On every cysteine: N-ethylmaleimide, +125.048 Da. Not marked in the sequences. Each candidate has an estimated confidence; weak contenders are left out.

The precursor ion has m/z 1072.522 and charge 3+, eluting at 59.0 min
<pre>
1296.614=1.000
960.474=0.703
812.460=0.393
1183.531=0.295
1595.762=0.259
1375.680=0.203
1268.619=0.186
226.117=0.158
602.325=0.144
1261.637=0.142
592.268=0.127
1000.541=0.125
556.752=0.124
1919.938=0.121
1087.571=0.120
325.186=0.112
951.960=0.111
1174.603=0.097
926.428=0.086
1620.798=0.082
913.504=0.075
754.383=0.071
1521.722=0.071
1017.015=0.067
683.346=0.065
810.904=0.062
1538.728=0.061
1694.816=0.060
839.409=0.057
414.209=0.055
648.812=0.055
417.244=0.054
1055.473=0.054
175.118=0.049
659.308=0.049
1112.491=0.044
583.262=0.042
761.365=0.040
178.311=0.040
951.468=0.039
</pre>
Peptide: REQPTAAGDEGALPQVGYNSSSSTPIGQIER
Certainty: near certain, 99%
Mods: none
Theoretical neutral mass: 3214.5491 Da
Backbone bonds with an ion: 21 of 30
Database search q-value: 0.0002
Precursor neutral mass: 3214.544 Da
Peak annotations:
<pre>
1296.614=1.000 [b13]
960.474=0.703 [y18 2+]
812.460=0.393 [y7]
1183.531=0.295 [b12]
1595.762=0.259 [y15]
1375.680=0.203 [y13]
1268.619=0.186 [a13]
226.117=0.158 [internal-QP]
602.325=0.144 [y5]
1261.637=0.142 [y12]
592.268=0.127 [b12 2+]
1000.541=0.125 [y9]
556.752=0.124 [b11 2+]
1919.938=0.121 [y18]
1087.571=0.120 [y10]
325.186=0.112 [internal-PQV]
951.960=0.111 [y18-NH3 2+]
1174.603=0.097 [y11]
926.428=0.086 [b9]
1620.798=0.082 [b16]
913.504=0.075 [y8]
754.383=0.071 [b7]
1521.722=0.071 [b15]
1017.015=0.067 [y19 2+]
683.346=0.065 [b6]
810.904=0.062 [b16 2+]
1538.728=0.061 [y14]
1694.816=0.060 [y16]
839.409=0.057 [b17 2+]
414.209=0.055 [b3]
648.812=0.055 [b13 2+]
417.244=0.054 [y3]
1055.473=0.054 [b10]
175.118=0.049 [y1]
659.308=0.049 [unknown]
1112.491=0.044 [b11]
583.262=0.042 [b12-H2O 2+]
761.365=0.040 [b15 2+]
178.311=0.040 [unknown]
951.468=0.039 [y18-H2O 2+]
</pre>

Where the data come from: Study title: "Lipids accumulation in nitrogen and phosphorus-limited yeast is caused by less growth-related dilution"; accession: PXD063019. The study's record names Yarrowia lipolytica and Rhodotorula toruloides. Protease used: trypsin. The data were collected using HCD fragmentation.